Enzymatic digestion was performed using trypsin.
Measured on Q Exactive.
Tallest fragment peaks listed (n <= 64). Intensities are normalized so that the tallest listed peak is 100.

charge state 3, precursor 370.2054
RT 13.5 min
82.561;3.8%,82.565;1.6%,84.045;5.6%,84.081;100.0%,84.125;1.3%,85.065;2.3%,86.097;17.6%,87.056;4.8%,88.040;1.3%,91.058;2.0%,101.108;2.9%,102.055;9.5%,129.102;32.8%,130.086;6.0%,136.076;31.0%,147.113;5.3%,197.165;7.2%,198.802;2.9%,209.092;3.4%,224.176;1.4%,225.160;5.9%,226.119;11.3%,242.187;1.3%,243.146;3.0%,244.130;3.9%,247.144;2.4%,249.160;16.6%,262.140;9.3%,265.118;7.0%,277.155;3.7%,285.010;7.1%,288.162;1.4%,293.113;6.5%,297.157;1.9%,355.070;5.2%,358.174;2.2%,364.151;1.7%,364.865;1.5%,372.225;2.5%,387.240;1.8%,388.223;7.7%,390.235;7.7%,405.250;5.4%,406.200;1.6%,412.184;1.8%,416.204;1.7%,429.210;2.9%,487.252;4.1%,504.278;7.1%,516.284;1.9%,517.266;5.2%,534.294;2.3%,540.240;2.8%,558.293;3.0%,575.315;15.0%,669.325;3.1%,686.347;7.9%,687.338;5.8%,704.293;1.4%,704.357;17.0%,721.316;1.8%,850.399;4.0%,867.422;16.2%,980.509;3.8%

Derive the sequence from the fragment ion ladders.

A neutral mass of 1107.594 Da follows from the precursor at m/z 370.2054 with charge 3+.

y ions: C-terminus first, starting mass water plus a proton (19.018):
y1 147.113: +128.095 = K
y2 262.140: +115.027 = D
y3 390.235: +128.095 = K
y4 504.278: +114.043 = N
y5 575.315: +71.037 = A
y6 704.357: +129.042 = E
y7 867.422: +163.065 = Y
y8 980.509: +113.087 = L/I
Subtracting the last y ion from MH+: 128.09 = K

b ions in order from the N-terminus, measured from a proton (1.007):
b2 242.187: +241.180 = maybe K + L/I; order not shown
b3 405.250: +163.063 = Y
b4 534.294: +129.044 = E

Peptide: KLYEANKDK | calculated mass: 1107.592 Da. These steps cannot tell L from I.

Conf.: high, 99%
Assignments: E-H2O immonium at 84.045, K-NH3 immonium at 84.081, L/I immonium at 86.097, N immonium at 87.056, D immonium at 88.040, a(1)+ at 101.108, E immonium at 102.055, y(1)-H2O+ at 129.102, y(1)-NH3+ at 130.086, Y immonium at 136.076, y(1)+ at 147.113, b(2)-H2O+ at 224.176, b(2)-NH3+ at 225.160, b(2)+ at 242.187, internal NK at 243.146, y(2)-H2O+ at 244.130, internal LY-CO at 249.160, y(2)+ at 262.140, internal YE-CO at 265.118, internal LY at 277.155, y(5)++ at 288.162, internal YE at 293.113, internal NKD at 358.174, internal YEA at 364.151, y(3)-H2O+ at 372.225, b(3)-H2O+ at 387.240, b(3)-NH3+ at 388.223, y(3)+ at 390.235, b(3)+ at 405.250, internal LYE at 406.200, internal ANKD at 429.210, y(4)-NH3+ at 487.252, y(4)+ at 504.278, b(4)-H2O+ at 516.284, b(4)-NH3+ at 517.266, b(4)+ at 534.294, y(5)-NH3+ at 558.293, y(5)+ at 575.315, y(6)-H2O+ at 686.347, y(6)-NH3+ at 687.338, y(6)+ at 704.357, y(7)-NH3+ at 850.399, y(7)+ at 867.422, y(8)+ at 980.509